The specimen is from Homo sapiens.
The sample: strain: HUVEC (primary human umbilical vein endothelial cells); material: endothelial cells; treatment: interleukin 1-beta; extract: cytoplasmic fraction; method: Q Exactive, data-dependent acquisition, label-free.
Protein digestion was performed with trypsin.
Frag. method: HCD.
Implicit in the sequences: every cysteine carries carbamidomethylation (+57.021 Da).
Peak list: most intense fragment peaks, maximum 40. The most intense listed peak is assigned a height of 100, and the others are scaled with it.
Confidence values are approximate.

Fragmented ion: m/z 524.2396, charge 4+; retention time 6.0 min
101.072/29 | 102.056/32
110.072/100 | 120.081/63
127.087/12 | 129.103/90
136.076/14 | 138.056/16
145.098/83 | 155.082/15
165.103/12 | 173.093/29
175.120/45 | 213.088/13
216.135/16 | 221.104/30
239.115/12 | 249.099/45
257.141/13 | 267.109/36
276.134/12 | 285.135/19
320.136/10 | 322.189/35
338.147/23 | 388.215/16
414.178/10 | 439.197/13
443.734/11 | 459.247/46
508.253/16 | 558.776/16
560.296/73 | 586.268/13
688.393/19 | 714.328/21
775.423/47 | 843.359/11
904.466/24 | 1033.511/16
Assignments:
101.072  imm Q
102.056  imm E
110.072  imm H
120.081  imm F
145.098  a2
155.082  b2-H2O
173.093  b2
175.120  y1
216.135  internal SK
221.104  internal TH-H2O
239.115  internal TH
249.099  internal EH-H2O
257.141  internal HF-CO
267.109  internal EH
276.134  internal FQ
285.135  internal HF
320.136  internal AEH-H2O
322.189  y2
338.147  internal AEH
388.215  y6++
414.178  internal EHF
439.197  b4
443.734  y7-H2O++
459.247  y3
508.253  y8-H2O++
560.296  y4
586.268  b5
688.393  y5
714.328  b6
775.423  y6
843.359  b7
904.466  y7
1033.511  y8
Top candidate: TAEHFQEAM(+15.99)EESKTHFR
Match probability: 0.99
PTMs: oxidation on M9; Formula: C89H132N26O31S; Monoisotopic mass: 2092.9273 Da; Precursor error: +1.0 ppm; Backbone bonds with an ion: 13 of 16; Protein: 45 kDa calcium-binding protein (SDF4, Q9BRK5); Location: 131-147; Species: Homo sapiens; Order not shown by the fragments: T1-A2, E3-H4, A8-M9